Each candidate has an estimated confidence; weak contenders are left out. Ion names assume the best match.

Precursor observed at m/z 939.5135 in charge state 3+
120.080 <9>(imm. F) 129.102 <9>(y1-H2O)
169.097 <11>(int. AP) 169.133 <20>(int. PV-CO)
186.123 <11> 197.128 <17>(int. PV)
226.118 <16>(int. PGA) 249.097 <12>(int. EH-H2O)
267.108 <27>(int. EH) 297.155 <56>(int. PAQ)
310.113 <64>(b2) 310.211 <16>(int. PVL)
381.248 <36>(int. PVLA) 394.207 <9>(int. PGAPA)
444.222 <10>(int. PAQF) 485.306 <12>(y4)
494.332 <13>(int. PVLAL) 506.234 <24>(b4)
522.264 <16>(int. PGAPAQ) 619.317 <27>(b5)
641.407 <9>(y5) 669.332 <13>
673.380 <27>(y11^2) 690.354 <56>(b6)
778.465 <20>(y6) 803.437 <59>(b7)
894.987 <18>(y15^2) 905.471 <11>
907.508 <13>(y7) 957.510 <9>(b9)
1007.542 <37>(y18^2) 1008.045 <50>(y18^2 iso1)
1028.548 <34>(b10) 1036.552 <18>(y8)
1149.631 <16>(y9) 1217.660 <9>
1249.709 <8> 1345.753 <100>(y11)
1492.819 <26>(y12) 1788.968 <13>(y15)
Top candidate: [+43.0058]-EHPVLALPGAPAQFPVLEEHRPLQK 0.99
Mods: carbamylation on the N-terminus | Elemental formula: C129H202N36O35 | Monoisotopic mass: 2815.5133 Da | Intensity explained: 95% | Cleavages seen: 15 of 24 | Protein: GDP-fucose protein O-fucosyltransferase 1 (POFUT1, Q9H488) | Protein's organism: Homo sapiens

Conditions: Taxon: Homo sapiens. Sample conditions: clinical group: histologically normal; time: fetal; material: testis; extract: basic reversed-phase peptide fractionation; method: basic reversed-phase fractionation, LTQ Orbitrap Elite; fraction: 21. The enzyme used for digestion was trypsin. Fragmentation technique: HCD.